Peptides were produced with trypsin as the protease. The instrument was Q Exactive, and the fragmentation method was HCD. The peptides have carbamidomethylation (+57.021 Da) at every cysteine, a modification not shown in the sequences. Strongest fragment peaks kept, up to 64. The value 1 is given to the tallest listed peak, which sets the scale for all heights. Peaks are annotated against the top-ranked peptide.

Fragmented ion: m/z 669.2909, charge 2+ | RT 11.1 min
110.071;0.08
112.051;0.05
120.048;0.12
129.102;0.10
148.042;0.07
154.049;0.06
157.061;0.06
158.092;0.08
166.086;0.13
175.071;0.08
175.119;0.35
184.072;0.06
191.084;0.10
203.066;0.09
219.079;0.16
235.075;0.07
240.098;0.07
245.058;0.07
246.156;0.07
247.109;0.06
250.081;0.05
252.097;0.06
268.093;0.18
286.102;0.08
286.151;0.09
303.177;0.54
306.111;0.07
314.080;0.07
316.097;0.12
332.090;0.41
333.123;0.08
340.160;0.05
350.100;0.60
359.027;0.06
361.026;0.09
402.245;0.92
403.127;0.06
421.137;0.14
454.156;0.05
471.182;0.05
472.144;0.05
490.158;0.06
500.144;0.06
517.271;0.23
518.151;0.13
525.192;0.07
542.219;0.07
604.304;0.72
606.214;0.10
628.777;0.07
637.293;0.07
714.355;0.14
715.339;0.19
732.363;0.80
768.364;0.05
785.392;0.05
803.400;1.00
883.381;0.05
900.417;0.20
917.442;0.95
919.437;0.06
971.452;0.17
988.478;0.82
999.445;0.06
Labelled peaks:
m/z 803.400: y8
m/z 917.442: y9
m/z 402.245: y4
m/z 988.478: y10
m/z 732.363: y7
m/z 604.304: y6
m/z 350.100: b3
m/z 303.177: y3
m/z 332.090: b3-H2O
m/z 175.119: y1
m/z 517.271: y5
m/z 900.417: y9-NH3
m/z 715.339: y7-NH3
m/z 971.452: y10-NH3
m/z 219.079: internal M[Oxidation]A
m/z 421.137: b4
m/z 714.355: y7-H2O
m/z 518.151: b5-NH3
m/z 191.084: internal M[Oxidation]A-CO
m/z 606.214: b6
m/z 203.066: b2
m/z 286.151: y3-NH3
m/z 286.102: b3-CH4SO
m/z 158.092: y1-NH3
m/z 333.123: internal M[Oxidation]AN
m/z 175.071: a2
m/z 235.075: internal SM[Oxidation]
m/z 542.219: b6-CH4SO
m/z 246.156: y2
m/z 637.293: p-CH4SO^2+
m/z 306.111: internal SM[Oxidation]A
m/z 403.127: b4-H2O
m/z 785.392: y8-H2O
m/z 471.182: b5-CH4SO
Possible sequences:
1) DSM[Oxidation]ANAQSDVGAR (confidence 0.99)
Modified residues: oxidation on M3; Molecular formula: C50H84N18O23S; Error: -0.4 ppm; Matched intensity: 81%; Bonds covered: 11 of 12; Residues whose order the peaks leave open: D1-S2